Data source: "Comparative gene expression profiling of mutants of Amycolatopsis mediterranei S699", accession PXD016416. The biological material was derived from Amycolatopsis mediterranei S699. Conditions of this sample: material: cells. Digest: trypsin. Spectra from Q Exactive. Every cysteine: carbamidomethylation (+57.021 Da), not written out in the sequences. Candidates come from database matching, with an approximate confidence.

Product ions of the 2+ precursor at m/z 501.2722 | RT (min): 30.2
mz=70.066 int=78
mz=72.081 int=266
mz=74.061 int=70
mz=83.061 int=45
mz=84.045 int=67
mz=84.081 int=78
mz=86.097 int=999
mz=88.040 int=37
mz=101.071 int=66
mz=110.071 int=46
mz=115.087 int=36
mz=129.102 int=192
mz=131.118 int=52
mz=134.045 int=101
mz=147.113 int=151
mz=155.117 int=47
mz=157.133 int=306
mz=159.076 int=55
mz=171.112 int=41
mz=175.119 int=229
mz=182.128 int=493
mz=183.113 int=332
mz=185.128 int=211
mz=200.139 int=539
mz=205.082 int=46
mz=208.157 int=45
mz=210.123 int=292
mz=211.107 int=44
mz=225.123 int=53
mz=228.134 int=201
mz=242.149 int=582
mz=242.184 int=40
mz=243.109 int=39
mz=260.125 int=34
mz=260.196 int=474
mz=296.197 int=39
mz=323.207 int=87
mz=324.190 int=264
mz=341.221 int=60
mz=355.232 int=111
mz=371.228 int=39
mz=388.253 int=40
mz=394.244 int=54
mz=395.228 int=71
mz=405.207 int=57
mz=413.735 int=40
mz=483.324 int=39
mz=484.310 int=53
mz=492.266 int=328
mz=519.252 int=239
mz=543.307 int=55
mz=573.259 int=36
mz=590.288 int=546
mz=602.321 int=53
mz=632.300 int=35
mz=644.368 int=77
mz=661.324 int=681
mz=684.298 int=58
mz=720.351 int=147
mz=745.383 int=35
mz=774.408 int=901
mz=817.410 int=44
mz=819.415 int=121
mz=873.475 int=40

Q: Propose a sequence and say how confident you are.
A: QVLAANTER
Chance of being right: 99%
Other contenders: none found

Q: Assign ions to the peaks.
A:
175.119	y1 +R
405.207	y3 +TE
519.252	y4 +N
590.288	y5 +A
661.324	y6 +A
774.408	y7 +L
873.475	y8 +V
228.134	b2 +QV
341.221	b3 +L
573.259	y5-17
210.123	b2-18
211.107	b2-17
323.207	b3-18
324.190	b3-17
394.244	b4-18
395.228	b4-17
101.071	a1
200.139	a2
492.266	precursor-18^2+
157.133	int LA-28
185.128	int LA
355.232	int VLAA
72.081	imm V
74.061	imm T
84.045	imm E-18
86.097	imm L/I

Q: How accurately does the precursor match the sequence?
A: The calculated m/z equals 501.2724; accordingly, the error equals -0.3 ppm.

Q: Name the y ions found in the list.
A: y1, y3, y4, y5, y6, y7 and y8.

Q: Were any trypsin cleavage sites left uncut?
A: No site was missed.